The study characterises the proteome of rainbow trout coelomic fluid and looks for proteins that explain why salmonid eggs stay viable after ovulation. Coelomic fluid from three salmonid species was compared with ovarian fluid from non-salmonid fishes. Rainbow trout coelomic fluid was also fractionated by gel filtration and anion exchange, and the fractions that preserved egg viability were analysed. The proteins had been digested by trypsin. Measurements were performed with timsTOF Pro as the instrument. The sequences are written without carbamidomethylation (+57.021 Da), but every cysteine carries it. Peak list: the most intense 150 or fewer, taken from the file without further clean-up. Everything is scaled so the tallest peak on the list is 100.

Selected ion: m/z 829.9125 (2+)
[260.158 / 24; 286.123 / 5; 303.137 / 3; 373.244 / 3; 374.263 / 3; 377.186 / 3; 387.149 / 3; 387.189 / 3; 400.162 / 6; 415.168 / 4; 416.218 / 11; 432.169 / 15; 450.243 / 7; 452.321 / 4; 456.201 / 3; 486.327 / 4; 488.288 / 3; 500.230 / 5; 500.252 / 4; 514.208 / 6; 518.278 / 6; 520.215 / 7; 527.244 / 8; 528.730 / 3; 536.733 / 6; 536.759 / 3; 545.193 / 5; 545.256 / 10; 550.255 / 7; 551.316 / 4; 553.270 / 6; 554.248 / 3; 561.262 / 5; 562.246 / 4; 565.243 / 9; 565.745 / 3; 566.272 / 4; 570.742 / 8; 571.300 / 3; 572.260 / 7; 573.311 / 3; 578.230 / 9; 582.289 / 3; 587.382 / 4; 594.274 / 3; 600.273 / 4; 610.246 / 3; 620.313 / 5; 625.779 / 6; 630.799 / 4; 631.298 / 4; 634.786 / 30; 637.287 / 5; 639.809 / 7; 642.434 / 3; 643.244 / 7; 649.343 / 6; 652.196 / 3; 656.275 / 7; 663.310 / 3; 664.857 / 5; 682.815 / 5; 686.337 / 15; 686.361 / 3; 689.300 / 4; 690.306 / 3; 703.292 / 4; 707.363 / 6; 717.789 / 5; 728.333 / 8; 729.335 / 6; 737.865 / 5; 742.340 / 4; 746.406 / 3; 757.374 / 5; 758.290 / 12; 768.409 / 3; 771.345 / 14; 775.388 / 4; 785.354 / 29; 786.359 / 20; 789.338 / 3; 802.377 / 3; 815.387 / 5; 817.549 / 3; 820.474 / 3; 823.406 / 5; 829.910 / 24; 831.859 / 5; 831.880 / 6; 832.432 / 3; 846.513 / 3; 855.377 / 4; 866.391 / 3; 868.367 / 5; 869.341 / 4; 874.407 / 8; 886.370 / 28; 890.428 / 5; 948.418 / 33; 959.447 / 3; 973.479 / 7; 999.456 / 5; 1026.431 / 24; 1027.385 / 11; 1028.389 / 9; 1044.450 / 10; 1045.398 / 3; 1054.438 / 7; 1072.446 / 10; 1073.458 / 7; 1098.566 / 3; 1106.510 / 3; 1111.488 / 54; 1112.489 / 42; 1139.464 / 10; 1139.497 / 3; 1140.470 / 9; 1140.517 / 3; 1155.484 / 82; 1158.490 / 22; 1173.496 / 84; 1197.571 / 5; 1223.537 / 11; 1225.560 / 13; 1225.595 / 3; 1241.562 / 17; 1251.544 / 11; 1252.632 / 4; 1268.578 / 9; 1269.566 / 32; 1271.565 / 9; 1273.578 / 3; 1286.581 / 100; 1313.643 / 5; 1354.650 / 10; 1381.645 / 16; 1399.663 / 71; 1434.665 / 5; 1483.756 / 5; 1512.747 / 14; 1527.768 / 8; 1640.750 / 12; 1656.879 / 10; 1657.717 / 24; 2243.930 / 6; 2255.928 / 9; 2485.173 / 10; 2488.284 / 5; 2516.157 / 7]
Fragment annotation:
y2 +LQ: 260.158
y3 +L: 373.244
y4 +L: 486.327
b8: 771.345
b9 +D: 886.370
b10 +W: 1072.446
b10²⁺: 536.733
b11 +T: 1173.496
b12 +L: 1286.581
b13 +L: 1399.663
b14 +L: 1512.747
b9-H2O: 868.367
b9-NH3: 869.341
b10-H2O: 1054.438
b11-H2O: 1155.484
b12-H2O: 1268.578
b12-H2O²⁺: 634.786
b13-H2O: 1381.645
a10: 1044.450
precursor²⁺: 829.910
int. PGM: 286.123
int. PGMN: 400.162
b10 isotope: 1073.458
First choice: KPGMNAGDDWTLLLQ (99%)
Modified residues: none
Mass error: -1.8 ppm
Share of listed intensity explained: 37%
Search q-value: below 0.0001
Neutral mass: 1657.810 Da
Apparently also in the isolation window: ASSGEIYYGYDGAFR, charge 2, m/z 828.37; its peaks: b5 432.169, y4 450.243, b6 545.256, y6 728.333, y7 785.354, y8 948.418, y9 1111.488